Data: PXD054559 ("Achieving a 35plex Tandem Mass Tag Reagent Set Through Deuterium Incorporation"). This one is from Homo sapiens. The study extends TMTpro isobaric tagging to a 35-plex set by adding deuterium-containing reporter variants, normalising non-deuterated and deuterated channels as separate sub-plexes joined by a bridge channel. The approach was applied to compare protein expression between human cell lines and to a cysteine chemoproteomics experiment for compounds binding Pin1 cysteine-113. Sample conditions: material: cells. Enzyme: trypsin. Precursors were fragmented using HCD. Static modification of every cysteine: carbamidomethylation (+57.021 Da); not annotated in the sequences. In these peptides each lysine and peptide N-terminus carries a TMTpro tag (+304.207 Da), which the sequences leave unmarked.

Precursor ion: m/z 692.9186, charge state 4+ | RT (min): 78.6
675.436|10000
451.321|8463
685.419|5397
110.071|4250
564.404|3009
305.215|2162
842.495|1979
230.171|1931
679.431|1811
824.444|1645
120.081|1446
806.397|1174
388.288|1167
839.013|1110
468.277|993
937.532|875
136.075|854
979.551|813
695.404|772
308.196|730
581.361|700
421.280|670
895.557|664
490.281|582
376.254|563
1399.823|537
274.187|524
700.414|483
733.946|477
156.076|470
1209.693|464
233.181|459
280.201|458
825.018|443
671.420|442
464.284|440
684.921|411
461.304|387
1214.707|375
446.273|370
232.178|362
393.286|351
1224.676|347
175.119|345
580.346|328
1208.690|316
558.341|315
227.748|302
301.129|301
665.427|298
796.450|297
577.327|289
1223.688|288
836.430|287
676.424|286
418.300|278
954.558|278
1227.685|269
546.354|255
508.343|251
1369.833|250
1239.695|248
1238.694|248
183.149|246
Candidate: YLNEIKPPIIHYDLK
Est. probability: 0.99
Alternative assignments: none close
Mods: only the fixed ones; Monoisotopic mass: 2767.6458 Da; Matched intensity: 74%; Cleavages seen: 13 of 14; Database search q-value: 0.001
Assigned peaks:
675.436|10000 (int EIK)
451.321|8463 (y1)
685.419|5397 (b6++)
110.071|4250 (immonium H)
564.404|3009 (y2)
305.215|2162 (intact tag)
842.495|1979 (y4)
230.171|1931 (?)
679.431|1811 (y3)
824.444|1645 (b4)
120.081|1446 (?)
806.397|1174 (?)
388.288|1167 (?)
839.013|1110 (b9++)
468.277|993 (b1)
937.532|875 (b5)
136.075|854 (immonium Y)
979.551|813 (y5)
695.404|772 (b3)
308.196|730 (int PPI)
581.361|700 (b2)
421.280|670 (int PPII)
895.557|664 (b10++)
490.281|582 (y5++)
376.254|563 (?)
1399.823|537 (y9)
274.187|524 (?)
700.414|483 (y9++)
733.946|477 (b7++)
156.076|470 (?)
1209.693|464 (?)
233.181|459 (?)
280.201|458 (?)
825.018|443 (?)
671.420|442 (?)
464.284|440 (?)
684.921|411 (?)
461.304|387 (?)
1214.707|375 (?)
446.273|370 (?)
232.178|362 (?)
393.286|351 (?)
1224.676|347 (?)
175.119|345 (?)
580.346|328 (?)
1208.690|316 (?)
558.341|315 (int PPIIH)
227.748|302 (?)
301.129|301 (int HY)
665.427|298 (?)
796.450|297 (a4)
577.327|289 (?)
1223.688|288 (?)
836.430|287 (?)
676.424|286 (?)
418.300|278 (?)
954.558|278 (?)
1227.685|269 (?)
546.354|255 (?)
508.343|251 (?)
1369.833|250 (b6)
1239.695|248 (?)
1238.694|248 (?)
183.149|246 (?)